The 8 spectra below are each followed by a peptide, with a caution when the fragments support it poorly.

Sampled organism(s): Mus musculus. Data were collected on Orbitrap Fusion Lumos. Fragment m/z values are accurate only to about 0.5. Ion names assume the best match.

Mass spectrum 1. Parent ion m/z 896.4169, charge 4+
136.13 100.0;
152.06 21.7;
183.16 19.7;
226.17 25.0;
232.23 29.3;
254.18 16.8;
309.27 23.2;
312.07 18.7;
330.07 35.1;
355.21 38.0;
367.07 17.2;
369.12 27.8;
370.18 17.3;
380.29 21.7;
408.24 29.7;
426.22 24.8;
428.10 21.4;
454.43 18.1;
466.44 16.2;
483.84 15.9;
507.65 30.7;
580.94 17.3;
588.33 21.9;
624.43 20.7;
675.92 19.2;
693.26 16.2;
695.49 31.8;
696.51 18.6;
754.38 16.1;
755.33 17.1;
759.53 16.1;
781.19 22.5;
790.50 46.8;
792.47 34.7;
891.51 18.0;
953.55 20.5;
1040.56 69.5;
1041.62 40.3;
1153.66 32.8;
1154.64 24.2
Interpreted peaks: no assignments
ID: unknown

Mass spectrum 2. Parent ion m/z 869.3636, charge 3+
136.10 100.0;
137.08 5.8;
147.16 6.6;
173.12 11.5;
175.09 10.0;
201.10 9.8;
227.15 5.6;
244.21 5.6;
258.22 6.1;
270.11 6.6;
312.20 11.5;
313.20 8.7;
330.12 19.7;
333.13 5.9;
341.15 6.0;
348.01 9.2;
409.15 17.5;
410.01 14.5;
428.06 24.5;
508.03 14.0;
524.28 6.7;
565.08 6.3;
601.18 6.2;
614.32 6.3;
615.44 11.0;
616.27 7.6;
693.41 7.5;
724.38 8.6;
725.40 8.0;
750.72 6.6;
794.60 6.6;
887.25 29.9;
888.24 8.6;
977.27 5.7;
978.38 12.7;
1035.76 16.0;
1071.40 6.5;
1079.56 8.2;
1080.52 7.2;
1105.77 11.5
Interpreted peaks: y1 +R at 175.09 | y3 +AY at 409.15 | y4 +D at 524.28 | y6 +SI at 724.38 | y12++ at 750.72 | b2 +AE at 201.10 | b9 at 978.38 | y18-H3PO4++ at 1035.76 | b3-H3PO4 at 270.11 | b4-H3PO4 at 341.15 | a2 at 173.12 | imm. Y at 136.10
ID: AES(+79.97)ADSLGS(+79.97)EDRDLLYSIDAYR
Probability correct: 40%
Other possibilities: AES(+79.97)ADS(+79.97)LGSEDRDLLYSIDAYR - 30%; AESADS(+79.97)LGS(+79.97)EDRDLLYSIDAYR - 15%; AES(+79.97)ADSLGSEDRDLLYS(+79.97)IDAYR - 10%
Protein: Anillin (Anln, Q8K298)
Residues: 651-672

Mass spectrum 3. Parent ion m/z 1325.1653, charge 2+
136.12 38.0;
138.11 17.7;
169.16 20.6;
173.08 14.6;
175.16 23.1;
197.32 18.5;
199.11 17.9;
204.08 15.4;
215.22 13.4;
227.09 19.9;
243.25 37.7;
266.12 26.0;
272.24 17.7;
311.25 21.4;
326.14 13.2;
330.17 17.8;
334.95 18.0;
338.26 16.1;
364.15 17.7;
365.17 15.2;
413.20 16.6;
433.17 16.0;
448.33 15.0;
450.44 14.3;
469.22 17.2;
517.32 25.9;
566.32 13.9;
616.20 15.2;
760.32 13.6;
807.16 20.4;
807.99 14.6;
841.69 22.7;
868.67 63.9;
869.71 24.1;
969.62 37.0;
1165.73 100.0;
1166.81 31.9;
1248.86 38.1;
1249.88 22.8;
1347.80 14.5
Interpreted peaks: no assignments
ID: none found

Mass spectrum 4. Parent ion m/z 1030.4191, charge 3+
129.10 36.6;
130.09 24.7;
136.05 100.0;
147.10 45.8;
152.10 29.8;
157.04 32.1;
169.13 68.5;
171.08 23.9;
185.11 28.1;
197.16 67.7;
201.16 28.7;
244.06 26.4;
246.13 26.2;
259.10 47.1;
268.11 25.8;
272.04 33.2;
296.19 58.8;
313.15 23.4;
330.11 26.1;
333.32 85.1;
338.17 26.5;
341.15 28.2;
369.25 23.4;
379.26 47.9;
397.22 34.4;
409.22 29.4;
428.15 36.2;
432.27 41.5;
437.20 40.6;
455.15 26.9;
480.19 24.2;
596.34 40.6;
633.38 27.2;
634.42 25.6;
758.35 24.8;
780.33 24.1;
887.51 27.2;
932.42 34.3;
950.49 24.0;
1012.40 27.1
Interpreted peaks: no assignments
ID: unknown

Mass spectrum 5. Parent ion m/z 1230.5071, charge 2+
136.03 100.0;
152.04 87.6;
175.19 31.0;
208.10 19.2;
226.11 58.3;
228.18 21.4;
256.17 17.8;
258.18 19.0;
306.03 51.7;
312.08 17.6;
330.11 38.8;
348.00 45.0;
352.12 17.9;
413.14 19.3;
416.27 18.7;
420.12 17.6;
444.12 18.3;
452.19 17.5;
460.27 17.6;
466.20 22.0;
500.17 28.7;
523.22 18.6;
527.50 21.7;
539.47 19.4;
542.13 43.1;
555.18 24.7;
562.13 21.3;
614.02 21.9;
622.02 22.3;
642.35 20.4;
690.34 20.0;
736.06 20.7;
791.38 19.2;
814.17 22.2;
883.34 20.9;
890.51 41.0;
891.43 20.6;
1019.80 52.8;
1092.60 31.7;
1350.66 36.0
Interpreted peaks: no assignments
ID: no peptide assigned

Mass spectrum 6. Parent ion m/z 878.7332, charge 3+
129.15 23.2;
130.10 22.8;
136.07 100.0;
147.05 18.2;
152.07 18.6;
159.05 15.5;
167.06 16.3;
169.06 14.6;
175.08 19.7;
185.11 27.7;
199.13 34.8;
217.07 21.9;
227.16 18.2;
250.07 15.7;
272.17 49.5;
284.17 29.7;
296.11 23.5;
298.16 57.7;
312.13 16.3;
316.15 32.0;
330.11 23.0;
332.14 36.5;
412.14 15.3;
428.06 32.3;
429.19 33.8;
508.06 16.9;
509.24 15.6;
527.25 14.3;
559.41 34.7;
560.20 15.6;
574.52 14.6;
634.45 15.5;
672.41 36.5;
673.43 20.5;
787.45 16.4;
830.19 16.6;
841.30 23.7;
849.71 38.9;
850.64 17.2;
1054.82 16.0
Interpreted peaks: no assignments
ID: not identified

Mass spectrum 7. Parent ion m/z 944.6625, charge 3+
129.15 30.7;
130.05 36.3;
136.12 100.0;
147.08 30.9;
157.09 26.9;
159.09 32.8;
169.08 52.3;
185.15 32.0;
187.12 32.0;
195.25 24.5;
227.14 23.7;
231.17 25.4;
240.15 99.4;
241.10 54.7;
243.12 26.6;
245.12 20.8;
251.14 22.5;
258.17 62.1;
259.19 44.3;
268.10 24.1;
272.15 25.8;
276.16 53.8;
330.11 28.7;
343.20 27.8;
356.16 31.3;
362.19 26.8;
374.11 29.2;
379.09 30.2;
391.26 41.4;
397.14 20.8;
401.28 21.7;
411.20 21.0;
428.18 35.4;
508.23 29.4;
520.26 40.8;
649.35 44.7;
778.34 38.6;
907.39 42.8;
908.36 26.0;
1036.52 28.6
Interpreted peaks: no assignments
ID: no reliable match

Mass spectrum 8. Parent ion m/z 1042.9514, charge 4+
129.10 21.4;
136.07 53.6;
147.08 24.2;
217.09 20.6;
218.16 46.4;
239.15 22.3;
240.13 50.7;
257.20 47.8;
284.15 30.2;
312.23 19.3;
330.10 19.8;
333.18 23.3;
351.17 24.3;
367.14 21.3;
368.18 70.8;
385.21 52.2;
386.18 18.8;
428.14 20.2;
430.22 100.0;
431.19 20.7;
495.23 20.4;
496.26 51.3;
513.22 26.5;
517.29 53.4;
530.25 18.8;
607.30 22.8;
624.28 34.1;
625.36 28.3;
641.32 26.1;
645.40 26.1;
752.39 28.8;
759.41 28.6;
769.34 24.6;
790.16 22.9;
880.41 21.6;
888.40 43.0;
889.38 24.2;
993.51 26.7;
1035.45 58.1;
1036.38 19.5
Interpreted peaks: no assignments
ID: no confident match